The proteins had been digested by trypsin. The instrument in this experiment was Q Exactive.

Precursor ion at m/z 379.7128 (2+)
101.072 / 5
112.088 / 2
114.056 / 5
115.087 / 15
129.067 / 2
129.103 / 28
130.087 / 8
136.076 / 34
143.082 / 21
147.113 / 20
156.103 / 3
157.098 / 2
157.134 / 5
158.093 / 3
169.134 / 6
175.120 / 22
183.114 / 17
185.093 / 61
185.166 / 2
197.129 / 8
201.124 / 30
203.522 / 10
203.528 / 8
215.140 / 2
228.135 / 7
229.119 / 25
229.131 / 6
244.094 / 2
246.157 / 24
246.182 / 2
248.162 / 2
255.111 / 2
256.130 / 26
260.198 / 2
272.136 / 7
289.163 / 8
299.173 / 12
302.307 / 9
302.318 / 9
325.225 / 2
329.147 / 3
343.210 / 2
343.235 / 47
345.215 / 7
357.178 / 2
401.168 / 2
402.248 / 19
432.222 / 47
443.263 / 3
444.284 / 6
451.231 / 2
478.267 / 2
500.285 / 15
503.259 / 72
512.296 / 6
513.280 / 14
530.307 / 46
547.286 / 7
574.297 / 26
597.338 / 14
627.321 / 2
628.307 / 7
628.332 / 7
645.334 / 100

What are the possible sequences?
LDGAINR
Est. probability: 0.90
Other possibilities: LDGALNR (confidence 0.05)
I/L variants: identical fragment masses.

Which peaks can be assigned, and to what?
y6 (645.33); y5 (530.31); a2 (201.12); b2 (229.12); y1 (175.12); y3 (402.25); y5-NH3 (513.28); internal AIN (299.17); y2 (289.16); y6-NH3 (628.31); y2-NH3 (272.14); y1-NH3 (158.09); internal DGA (244.09); imm R-NH3 (112.09); b4 (357.18); y6-H2O (627.32)

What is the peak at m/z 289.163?
Peak m/z 289.163 -> y2: the last 2 residues (NR), charge 1+.